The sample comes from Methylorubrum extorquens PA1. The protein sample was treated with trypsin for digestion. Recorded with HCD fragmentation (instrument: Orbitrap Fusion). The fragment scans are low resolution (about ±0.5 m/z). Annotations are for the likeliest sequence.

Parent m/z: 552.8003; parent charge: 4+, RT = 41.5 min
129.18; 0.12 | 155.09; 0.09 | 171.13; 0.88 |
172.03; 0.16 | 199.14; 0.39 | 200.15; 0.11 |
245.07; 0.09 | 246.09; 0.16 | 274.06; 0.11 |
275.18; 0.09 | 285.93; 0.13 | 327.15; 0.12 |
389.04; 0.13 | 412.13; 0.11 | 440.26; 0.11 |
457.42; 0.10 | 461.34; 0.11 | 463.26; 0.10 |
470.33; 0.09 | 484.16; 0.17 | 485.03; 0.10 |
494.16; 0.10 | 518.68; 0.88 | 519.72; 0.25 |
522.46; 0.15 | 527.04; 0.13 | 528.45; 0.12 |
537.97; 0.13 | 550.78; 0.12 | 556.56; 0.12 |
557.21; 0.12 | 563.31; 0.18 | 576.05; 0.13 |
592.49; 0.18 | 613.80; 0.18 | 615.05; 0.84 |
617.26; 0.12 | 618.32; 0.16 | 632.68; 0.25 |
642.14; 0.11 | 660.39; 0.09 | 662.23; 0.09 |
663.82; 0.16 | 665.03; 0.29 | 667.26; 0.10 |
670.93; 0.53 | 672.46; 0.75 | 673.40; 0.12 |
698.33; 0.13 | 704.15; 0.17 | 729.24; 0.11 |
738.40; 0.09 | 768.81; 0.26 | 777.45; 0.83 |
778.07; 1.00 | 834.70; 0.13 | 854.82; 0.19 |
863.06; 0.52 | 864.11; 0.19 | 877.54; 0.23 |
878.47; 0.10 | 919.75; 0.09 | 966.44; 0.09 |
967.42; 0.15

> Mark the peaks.
522.46 y(9)²⁺; 615.05 y(11)²⁺ +GK; 672.46 y(12)²⁺ +D; 729.24 y(13)²⁺ +I; 777.45 y(14)²⁺ +P; 518.68 y(14)³⁺; 834.70 y(15)²⁺ +N; 863.06 y(16)²⁺ +G; 919.75 y(17)²⁺ +L; 670.93 y(19)³⁺ +DG; 199.14 b(2) +VV; 484.16 b(5) +DGL; 660.39 b(14)²⁺; 171.13 a(2)

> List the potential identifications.
VVDGLGNPIDGKGPIQSTERR (firm, 99%)